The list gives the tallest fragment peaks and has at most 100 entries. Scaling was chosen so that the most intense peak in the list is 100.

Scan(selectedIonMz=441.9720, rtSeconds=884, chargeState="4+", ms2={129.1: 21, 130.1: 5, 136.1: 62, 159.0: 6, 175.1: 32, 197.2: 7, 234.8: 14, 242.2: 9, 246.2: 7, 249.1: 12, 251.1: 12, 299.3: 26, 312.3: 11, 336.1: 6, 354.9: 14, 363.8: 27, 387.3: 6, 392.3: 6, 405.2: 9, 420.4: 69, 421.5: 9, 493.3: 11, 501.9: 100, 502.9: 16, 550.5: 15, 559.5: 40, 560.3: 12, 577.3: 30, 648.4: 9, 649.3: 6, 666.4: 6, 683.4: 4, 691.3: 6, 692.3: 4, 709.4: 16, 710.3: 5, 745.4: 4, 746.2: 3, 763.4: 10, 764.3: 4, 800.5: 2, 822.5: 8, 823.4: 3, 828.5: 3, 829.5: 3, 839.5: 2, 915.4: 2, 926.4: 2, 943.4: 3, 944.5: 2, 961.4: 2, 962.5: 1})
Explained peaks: 175.1 y1 +R | 312.3 y2 +H | 234.8 y3^2 +R | 299.3 y4^2 +E | 363.8 y5^2 +E | 839.5 y6 +L | 420.4 y6^2 | 501.9 y7^2 +Y | 559.5 y8^2 +D | 242.2 b2 +KL | 405.2 b3 +Y | 577.3 b5 +GD | 648.4 b6 +A | 763.4 b7 +D | 926.4 b8 +Y | 709.4 y5-NH3 | 822.5 y6-NH3 | 550.5 y8-H2O^2 | 387.3 b3-H2O | 745.4 b7-H2O | 136.1 Y immonium | 710.3 y5-NH3 iso1 | 764.3 b7 iso1 | 823.4 y6-NH3 iso1
Candidates:
#1 KLYGDADYLEERHR: confident
Modified residues: none
Mass error: -0.1 ppm
Bond coverage: 11 of 13
Protein match: CTP synthase 1 (CTPS1, P17812)
Protein positions: 466-479
Organism: Homo sapiens

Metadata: Sample origin: Homo sapiens. Conditions of this sample: strain: HEK293T; material: cells; extract: GFP-Trap immunoprecipitate, on-bead tryptic digest. Proteolysis: trypsin. Acquisition: HCD on Orbitrap Fusion. Fragment tolerance: 0.5 m/z.